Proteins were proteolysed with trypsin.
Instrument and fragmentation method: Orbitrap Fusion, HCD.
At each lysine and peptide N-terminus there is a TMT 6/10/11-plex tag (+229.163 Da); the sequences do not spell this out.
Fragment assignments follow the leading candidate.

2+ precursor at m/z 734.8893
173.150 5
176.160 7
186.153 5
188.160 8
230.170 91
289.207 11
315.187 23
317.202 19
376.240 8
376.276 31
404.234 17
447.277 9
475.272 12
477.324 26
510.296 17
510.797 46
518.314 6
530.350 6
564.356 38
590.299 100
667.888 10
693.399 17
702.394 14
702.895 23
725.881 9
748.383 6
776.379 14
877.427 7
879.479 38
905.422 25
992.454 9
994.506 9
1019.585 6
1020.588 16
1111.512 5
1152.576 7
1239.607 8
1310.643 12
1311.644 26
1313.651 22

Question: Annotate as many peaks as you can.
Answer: 376.276: y1+ | 477.324: y2+ | 564.356: y3+ | 693.399: y4+ | 879.479: y5+ | 994.506: y6+ | 1152.576: y8+ | 317.202: b1+ | 404.234: b2+ | 475.272: b3+ | 590.299: b4+ | 776.379: b5+ | 905.422: b6+ | 992.454: b7+ | 289.207: a1+ | 376.240: a2+ | 447.277: a3+ | 748.383: a5+ | 877.427: a6+ | 725.881: p-H2O++ | 230.170: cleaved tag

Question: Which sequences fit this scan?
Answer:
  SSADWESTK: 0.99